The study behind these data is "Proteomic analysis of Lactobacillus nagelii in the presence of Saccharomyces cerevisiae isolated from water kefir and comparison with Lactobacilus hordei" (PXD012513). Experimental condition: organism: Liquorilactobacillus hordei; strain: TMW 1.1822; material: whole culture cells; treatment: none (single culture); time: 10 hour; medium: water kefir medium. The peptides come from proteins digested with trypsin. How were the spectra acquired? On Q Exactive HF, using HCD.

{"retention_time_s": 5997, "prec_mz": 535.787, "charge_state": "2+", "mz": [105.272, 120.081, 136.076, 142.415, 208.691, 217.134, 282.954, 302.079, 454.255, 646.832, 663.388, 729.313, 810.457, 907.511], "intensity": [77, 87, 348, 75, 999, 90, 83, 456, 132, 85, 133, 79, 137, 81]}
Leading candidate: YPFEFVLR [good]
Chemical formula: C54H75N11O12; Theoretical neutral mass: 1069.5597 Da; Bond coverage: 3 of 7; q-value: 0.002; From protein: Galactose mutarotase (BSQ49_06265, A0A3S6QPH4); Observed mass: 1069.559 Da
Fragment annotation:
immonium Y 136.076
y6 810.457
y5 663.388
y7²⁺ 454.255
immonium F 120.081
y7 907.511